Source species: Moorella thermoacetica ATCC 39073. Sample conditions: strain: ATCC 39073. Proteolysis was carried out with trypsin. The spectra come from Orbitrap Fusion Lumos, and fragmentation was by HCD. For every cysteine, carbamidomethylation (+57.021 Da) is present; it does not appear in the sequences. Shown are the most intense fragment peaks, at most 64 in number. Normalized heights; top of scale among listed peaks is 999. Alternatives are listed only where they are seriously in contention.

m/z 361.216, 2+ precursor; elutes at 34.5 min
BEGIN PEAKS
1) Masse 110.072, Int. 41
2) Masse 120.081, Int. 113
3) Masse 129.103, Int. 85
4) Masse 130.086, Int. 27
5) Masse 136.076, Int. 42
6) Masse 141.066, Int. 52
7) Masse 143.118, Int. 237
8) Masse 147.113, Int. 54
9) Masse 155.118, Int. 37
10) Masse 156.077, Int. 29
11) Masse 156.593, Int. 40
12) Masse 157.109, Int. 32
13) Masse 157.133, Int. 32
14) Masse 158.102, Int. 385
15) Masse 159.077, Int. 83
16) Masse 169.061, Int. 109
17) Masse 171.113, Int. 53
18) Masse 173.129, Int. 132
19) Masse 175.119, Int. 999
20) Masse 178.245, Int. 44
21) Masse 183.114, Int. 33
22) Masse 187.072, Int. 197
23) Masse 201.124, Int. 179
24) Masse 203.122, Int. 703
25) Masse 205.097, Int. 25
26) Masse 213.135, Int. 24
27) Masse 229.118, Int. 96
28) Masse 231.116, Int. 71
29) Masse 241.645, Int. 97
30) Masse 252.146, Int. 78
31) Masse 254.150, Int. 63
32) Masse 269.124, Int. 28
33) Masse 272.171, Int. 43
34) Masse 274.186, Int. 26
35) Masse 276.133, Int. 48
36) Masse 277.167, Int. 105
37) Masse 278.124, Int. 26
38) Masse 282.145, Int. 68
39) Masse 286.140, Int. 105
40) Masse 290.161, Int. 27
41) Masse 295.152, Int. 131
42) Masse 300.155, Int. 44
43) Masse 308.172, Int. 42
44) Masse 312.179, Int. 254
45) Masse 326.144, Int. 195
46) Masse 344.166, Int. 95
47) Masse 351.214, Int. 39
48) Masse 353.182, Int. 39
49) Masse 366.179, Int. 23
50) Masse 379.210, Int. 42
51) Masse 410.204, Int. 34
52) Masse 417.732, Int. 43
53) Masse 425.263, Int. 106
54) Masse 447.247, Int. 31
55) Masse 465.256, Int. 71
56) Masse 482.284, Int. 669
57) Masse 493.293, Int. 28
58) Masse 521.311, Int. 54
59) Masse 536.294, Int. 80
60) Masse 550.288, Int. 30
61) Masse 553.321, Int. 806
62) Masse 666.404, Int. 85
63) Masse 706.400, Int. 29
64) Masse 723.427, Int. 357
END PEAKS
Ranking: unassigned
Measured neutral mass: 720.417 Da